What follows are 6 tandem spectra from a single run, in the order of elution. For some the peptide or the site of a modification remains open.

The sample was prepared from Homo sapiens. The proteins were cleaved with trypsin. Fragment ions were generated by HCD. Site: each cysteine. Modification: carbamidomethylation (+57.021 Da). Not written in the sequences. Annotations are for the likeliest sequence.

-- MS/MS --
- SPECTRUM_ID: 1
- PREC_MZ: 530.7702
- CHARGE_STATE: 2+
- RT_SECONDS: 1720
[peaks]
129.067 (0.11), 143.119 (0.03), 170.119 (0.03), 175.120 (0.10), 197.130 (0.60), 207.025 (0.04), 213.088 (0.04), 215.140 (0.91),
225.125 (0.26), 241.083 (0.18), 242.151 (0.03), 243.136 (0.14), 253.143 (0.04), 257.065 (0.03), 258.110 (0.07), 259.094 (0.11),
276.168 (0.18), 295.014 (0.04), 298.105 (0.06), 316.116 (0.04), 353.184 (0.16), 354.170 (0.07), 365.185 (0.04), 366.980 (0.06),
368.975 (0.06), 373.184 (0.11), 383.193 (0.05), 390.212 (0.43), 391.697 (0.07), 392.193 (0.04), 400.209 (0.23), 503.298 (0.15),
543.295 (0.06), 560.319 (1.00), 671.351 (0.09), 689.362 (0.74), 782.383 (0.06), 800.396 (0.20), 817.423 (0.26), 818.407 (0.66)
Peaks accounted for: {"175.120": "y1", "276.168": "y2", "390.212": "y3", "503.298": "y4", "560.319": "y5", "689.362": "y6", "818.407": "y7", "243.136": "b2", "373.184": "y3-NH3", "543.295": "y5-NH3", "671.351": "y6-H2O", "800.396": "y7-H2O", "225.125": "b2-H2O", "354.170": "b3-H2O", "215.140": "a2", "241.083": "internal Q[Deamidated]E-H2O", "259.094": "internal Q[Deamidated]E", "298.105": "internal Q[Deamidated]EG-H2O", "316.116": "internal Q[Deamidated]EG"}
Assignment: EIQ[Deamidated]EGLNTR
Est. probability: 98%
Backbone bonds with an ion: 7 of 8

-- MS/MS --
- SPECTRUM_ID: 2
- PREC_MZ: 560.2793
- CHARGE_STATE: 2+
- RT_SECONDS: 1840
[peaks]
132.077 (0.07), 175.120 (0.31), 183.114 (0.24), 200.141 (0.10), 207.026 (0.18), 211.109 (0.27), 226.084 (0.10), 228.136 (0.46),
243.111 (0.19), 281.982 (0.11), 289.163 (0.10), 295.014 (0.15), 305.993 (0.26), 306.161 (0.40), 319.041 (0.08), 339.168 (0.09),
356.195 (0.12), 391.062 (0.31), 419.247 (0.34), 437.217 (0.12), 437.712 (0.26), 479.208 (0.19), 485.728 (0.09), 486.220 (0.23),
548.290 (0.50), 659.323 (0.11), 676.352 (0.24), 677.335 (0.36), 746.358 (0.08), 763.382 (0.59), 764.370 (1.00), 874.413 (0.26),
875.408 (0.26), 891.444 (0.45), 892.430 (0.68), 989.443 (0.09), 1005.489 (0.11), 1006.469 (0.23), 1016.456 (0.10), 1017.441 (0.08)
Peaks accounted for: {"175.120": "y1", "306.161": "y2", "419.247": "y3", "548.290": "y4", "677.335": "y5", "339.168": "y5²⁺", "764.370": "y6", "892.430": "y7", "1006.469": "y8", "228.136": "b2", "356.195": "b3", "659.323": "y5-H2O", "746.358": "y6-H2O", "874.413": "y7-H2O", "437.712": "y7-H2O²⁺", "989.443": "y8-NH3", "211.109": "b2-NH3", "200.141": "a2", "243.111": "internal NQ"}
Assignment: LNQSQ[Deamidated]EIMR
Est. probability: 75%
Not ruled out: LNQ[Deamidated]SQEIMR 20%

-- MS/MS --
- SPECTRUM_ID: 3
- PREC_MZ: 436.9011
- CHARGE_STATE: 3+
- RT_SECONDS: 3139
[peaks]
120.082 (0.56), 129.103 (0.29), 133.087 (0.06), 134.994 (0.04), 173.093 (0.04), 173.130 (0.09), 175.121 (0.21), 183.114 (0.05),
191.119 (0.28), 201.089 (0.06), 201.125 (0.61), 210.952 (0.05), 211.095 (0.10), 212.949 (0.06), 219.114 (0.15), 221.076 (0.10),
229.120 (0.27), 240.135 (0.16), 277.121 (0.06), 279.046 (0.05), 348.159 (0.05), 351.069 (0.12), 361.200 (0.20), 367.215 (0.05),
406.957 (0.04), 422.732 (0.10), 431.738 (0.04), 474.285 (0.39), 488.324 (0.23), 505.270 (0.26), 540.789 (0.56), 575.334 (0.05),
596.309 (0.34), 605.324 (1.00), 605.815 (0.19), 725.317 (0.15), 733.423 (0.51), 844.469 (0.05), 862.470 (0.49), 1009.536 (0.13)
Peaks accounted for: {"175.121": "y1", "361.200": "y2", "474.285": "y3", "605.324": "y4", "733.423": "y5", "367.215": "y5²⁺", "862.470": "y6", "431.738": "y6²⁺", "1009.536": "y7", "505.270": "y7²⁺", "540.789": "y8²⁺", "229.120": "b2", "422.732": "y6-H2O²⁺", "596.309": "y9-H2O²⁺", "201.125": "a2", "173.093": "internal EA-CO", "191.119": "internal AF-CO", "201.089": "internal EA", "219.114": "internal AF", "277.121": "internal FE", "348.159": "internal EAF", "120.082": "F immonium"}
Assignment: VEAFEKMLWR
Est. probability: 99%
Backbone bonds with an ion: 8 of 9

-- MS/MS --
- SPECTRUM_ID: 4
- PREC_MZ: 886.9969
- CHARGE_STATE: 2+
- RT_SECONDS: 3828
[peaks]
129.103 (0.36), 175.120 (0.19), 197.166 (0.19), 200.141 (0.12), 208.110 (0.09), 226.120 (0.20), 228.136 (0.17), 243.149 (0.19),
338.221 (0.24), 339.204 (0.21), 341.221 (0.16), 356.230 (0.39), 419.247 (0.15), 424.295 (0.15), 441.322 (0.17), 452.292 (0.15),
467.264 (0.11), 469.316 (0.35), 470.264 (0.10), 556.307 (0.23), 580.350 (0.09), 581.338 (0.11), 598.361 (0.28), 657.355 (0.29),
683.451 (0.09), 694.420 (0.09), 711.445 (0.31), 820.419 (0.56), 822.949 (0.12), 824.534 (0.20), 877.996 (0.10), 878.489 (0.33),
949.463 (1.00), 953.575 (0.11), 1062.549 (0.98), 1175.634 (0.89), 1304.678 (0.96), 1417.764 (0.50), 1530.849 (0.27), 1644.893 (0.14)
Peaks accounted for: {"175.120": "y1", "419.247": "y3", "556.307": "y4", "657.355": "y5", "820.419": "y6", "949.463": "y7", "1062.549": "y8", "1175.634": "y9", "1304.678": "y10", "1417.764": "y11", "1530.849": "y12", "1644.893": "y13", "822.949": "y13²⁺", "243.149": "b2", "356.230": "b3", "469.316": "b4", "598.361": "b5", "711.445": "b6", "824.534": "b7", "953.575": "b8", "226.120": "b2-NH3", "338.221": "b3-H2O", "339.204": "b3-NH3", "452.292": "b4-NH3", "580.350": "b5-H2O", "581.338": "b5-NH3", "694.420": "b6-NH3", "441.322": "a4", "683.451": "a6", "877.996": "p-H2O²⁺", "878.489": "p-NH3²⁺", "200.141": "internal NL-CO", "228.136": "internal NL", "341.221": "internal NLL", "470.264": "internal NLLE"}
Assignment: KNLLELIEYTHMLR
Est. probability: 99%
Backbone bonds with an ion: 12 of 13

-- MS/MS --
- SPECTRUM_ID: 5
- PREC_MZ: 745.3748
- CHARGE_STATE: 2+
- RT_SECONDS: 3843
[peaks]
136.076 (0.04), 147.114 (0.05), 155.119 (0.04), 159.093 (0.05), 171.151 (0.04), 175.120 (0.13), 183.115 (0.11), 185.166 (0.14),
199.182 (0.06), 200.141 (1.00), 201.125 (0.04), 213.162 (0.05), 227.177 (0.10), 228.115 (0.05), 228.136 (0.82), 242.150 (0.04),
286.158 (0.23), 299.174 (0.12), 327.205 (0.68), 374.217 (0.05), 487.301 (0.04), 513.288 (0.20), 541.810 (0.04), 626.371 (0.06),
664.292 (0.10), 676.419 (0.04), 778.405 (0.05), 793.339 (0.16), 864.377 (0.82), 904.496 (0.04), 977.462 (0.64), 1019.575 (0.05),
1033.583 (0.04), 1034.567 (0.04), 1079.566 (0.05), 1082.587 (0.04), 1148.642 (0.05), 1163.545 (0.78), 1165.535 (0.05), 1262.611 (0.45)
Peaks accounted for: {"175.120": "y1", "793.339": "y6", "864.377": "y7", "977.462": "y8", "1163.545": "y9", "1262.611": "y10", "228.136": "b2", "327.205": "b3", "513.288": "b4", "626.371": "b5", "200.141": "a2", "183.115": "internal IS-H2O", "185.166": "internal IV-CO", "201.125": "internal IS", "213.162": "internal IV", "159.093": "W immonium"}
Assignment: NIVWIAECISQ[Deamidated]R
Est. probability: 90%
Backbone bonds with an ion: 6 of 11

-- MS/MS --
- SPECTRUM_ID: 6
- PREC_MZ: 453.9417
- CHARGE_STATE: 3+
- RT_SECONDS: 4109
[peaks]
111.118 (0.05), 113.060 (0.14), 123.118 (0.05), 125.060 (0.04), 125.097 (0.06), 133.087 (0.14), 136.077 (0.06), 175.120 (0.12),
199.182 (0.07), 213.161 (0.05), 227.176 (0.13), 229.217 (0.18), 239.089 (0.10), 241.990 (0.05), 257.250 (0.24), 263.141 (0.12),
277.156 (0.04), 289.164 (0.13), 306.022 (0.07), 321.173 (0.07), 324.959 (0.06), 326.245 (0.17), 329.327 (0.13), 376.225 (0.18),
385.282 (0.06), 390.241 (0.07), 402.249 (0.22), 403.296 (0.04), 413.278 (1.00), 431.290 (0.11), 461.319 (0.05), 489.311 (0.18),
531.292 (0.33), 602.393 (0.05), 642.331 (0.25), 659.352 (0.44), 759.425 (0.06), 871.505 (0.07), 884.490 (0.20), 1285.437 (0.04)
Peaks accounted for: {"175.120": "y1", "289.164": "y2", "402.249": "y3", "531.292": "y4", "659.352": "y5", "871.505": "y7", "227.176": "b2", "326.245": "b3", "489.311": "b4", "602.393": "b5", "642.331": "y5-NH3", "321.173": "y5-H2O²⁺", "199.182": "a2", "213.161": "internal LV", "263.141": "internal VY", "277.156": "internal YL", "376.225": "internal LVY", "136.077": "Y immonium"}
Assignment: ILVYLVQEINR
Est. probability: 99%
Backbone bonds with an ion: 9 of 10